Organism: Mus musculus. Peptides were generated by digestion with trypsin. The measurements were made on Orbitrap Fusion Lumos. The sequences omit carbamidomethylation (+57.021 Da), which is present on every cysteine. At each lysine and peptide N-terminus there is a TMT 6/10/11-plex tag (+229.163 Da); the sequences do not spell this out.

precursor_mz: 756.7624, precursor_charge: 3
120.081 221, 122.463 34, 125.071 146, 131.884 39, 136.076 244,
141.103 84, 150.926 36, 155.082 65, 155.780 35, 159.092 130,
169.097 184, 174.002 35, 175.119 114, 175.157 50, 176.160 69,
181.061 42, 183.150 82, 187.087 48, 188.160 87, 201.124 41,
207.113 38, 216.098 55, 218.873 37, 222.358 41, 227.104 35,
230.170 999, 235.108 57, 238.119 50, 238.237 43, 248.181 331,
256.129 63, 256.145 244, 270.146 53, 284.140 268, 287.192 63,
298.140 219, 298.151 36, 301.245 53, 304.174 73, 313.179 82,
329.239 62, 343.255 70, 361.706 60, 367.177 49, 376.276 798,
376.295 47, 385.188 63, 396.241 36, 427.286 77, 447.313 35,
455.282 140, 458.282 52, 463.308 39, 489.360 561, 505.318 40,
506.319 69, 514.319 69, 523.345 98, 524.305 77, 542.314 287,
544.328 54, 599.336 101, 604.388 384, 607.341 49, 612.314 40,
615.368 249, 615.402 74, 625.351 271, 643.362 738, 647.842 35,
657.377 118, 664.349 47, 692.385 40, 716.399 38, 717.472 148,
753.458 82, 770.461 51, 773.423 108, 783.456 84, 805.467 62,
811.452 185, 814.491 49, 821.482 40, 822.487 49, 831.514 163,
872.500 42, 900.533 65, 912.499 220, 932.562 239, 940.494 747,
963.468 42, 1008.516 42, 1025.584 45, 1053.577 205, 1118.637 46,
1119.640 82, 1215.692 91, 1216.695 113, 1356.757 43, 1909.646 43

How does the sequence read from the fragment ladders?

Precursor m/z 756.7624 at 3+ works out to 2267.265 Da neutral mass.

y series (read from the C-terminus; start 19.018, water plus a proton):
y1 376.276: +357.258 = K(+229.16)
y2 489.360: +113.084 = L/I
y3 604.388: +115.028 = D
y4 717.472: +113.084 = L/I
y5 831.514: +114.042 = N
y6 932.562: +101.048 = T
y7 1118.637: +186.075 = W
y8 1215.692: +97.055 = P
What is left from the last y ion to MH+: 1052.58 = residues left unassigned

In the b series, reading runs from the N-terminus and begins at a proton (1.007):
b1 287.192: +286.185 = G with the terminal +229.16
b3 455.282: +168.090 = possibly A + P
b4 542.314: +87.032 = S
b5 643.362: +101.048 = T
b7 811.452: +168.090 = possibly A + P
b8 940.494: +129.042 = E
b9 1053.577: +113.083 = L/I

From these steps alone: G[168.090 Da]ST[168.090 Da]ELPWTNLDLK. I and L are not distinguished.

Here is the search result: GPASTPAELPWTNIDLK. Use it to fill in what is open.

168.090: PA, 168.090 by calculation
168.090: PA, 168.090 by calculation
Calculated mass 2267.257 Da; observed 2267.265 Da.

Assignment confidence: secure
Annotation: 230.170 [whole tag], 376.276 [y_1], 940.494 [b_8], 643.362 [b_5], 489.360 [y_2], 604.388 [y_3], 542.314 [b_4], 625.351 [b_5-H2O], 284.140 [internal-PW], 615.368 [a_5], 256.145 [internal-PW-CO], 932.562 [y_6], 912.499 [a_8], 298.140 [internal-PAE], 1053.577 [b_9], 811.452 [b_7], 169.097 [internal-PA], 831.514 [y_5], 717.472 [y_4], 455.282 [b_3], 159.092 [immonium W], 1216.695 [y_8 M+1], 1215.692 [y_8], 141.103 [internal-PA-CO], 783.456 [a_7], 427.286 [a_3], 524.305 [b_4-H2O], 514.319 [a_4], 385.188 [internal-PWT], 256.129 [internal-PAS], 287.192 [b_1], 216.098 [internal-TN], 270.146 [internal-TPA], 238.119 [internal-PAS-H2O], 367.177 [internal-PWT-H2O], 814.491 [y_5-NH3], 1118.637 [y_7], 1025.584 [a_9], 612.314 [internal-PWTNI]